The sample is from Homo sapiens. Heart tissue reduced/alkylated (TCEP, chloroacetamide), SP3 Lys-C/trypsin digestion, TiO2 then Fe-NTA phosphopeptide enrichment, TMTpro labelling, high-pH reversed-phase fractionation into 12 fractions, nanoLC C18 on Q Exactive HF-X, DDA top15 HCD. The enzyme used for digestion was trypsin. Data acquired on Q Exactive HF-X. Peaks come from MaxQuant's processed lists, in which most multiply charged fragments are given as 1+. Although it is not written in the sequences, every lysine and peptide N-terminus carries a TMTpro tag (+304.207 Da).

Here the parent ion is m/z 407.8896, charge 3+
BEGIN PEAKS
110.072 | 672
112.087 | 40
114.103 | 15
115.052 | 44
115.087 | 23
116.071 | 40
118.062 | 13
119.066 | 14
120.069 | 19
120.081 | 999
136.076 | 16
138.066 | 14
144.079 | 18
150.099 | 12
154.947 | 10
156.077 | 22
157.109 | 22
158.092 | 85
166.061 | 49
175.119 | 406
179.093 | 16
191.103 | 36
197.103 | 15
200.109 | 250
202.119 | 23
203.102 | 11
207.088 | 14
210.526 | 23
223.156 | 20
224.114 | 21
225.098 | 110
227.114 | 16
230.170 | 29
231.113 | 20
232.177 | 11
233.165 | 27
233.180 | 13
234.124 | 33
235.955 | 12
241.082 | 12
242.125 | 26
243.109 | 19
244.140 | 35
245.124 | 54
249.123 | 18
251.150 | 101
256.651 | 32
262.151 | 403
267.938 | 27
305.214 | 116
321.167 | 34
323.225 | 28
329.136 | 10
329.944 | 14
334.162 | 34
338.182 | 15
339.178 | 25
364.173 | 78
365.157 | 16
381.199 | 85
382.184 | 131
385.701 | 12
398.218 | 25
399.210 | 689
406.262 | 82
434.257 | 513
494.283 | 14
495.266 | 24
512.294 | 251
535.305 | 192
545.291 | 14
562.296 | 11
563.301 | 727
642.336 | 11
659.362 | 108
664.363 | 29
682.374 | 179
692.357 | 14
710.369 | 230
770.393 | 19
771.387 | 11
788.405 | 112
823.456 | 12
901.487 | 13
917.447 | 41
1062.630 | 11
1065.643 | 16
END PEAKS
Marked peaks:
- y1, 175.119
- y2, 262.151
- y3, 399.210
- y3 2+, 200.109
- y4, 512.294
- y4 2+, 256.651
- y5, 659.362
- y6, 788.405
- b1, 434.257
- b2, 563.301
- b3, 710.369
- b4, 823.456
- y1-H2O, 157.109
- y1-NH3, 158.092
- y2-H2O, 244.140
- y2-NH3, 245.124
- y3-H2O, 381.199
- y3-NH3, 382.184
- y3-H2O 2+, 191.103
- y4-H2O, 494.283
- y4-NH3, 495.266
- y5-NH3, 642.336
- y6-H2O, 770.393
- y6-H2O 2+, 385.701
- b2-H2O, 545.291
- b3-H2O, 692.357
- a1, 406.262
- a2, 535.305
- a3, 682.374
- internal-HS-CO, 197.103
- internal-HS-H2O, 207.088
- internal-IH-CO, 223.156
- internal-HS, 225.098
- internal-IH, 251.150
- internal-IHS, 338.182
- internal-FIH, 398.218
- imm H, 110.072
- imm R-NH3, 112.087
- imm F, 120.081
- intact tag, 305.214
Top hit: EEFIHSR
Certainty: almost certain, 99%
Modifications: only the fixed ones
Calculated monoisotopic mass: 1220.6474 Da
Precursor mass error: -0.4 ppm
Share of listed intensity explained: 87%
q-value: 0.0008
Residues whose order the peaks leave open: none